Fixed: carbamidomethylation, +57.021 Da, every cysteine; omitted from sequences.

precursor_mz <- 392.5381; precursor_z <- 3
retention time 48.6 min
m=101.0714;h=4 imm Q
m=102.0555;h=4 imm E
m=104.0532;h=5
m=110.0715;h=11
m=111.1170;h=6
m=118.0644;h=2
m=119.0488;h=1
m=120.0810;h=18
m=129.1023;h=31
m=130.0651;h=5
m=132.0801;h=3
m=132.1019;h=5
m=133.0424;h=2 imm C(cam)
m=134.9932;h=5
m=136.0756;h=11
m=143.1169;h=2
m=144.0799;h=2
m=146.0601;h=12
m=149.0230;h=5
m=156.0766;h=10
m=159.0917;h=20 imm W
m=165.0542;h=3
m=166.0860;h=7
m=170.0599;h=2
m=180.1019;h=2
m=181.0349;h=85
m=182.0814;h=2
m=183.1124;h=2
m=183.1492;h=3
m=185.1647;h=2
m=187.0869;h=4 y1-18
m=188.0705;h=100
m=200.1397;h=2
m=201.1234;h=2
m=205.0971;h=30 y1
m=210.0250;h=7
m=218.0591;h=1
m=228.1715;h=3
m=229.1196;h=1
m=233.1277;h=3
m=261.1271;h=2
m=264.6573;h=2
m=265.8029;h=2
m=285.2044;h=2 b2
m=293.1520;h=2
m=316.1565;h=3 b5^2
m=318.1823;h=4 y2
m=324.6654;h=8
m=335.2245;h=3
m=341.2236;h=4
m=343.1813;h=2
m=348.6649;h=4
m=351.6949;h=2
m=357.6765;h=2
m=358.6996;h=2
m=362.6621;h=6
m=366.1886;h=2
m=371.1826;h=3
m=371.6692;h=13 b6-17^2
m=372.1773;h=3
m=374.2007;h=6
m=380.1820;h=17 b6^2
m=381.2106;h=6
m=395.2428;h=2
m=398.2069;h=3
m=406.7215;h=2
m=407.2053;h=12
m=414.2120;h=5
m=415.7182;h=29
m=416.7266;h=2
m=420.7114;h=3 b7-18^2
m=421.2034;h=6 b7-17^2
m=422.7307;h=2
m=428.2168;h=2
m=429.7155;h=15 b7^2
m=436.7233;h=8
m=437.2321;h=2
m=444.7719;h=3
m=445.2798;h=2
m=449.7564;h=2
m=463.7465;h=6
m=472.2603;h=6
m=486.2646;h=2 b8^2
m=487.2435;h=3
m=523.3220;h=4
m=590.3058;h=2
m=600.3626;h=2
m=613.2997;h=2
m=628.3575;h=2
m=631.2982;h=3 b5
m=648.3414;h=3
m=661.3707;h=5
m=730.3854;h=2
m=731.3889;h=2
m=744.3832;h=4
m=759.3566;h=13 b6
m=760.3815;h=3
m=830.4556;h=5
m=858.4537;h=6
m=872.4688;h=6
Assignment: KRGCEQVLW
Confidence in the match: secure, 99%
Modified residues: only the fixed ones | Chemical formula: C51H82N16O14S | Precursor error: +0.6 ppm | Cleavages seen: 5 of 8 | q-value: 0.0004 | Neutral mass: 1174.592 Da | Stretches of unproven order: K1-R2, G3-E5

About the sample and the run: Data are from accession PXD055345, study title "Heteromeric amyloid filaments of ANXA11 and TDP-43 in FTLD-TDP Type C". Sample: Homo sapiens. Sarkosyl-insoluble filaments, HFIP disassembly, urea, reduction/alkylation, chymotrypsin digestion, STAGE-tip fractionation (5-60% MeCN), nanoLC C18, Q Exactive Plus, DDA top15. Sample conditions: material: prefrontal cortex, sarkosyl-insoluble filament extract; clinical group: FTLD-TDP type C; extract: sarkosyl-insoluble, chymotrypsin digest; fraction: 3. Proteins were cut into peptides with chymotrypsin. Measured on Q Exactive Plus (HCD).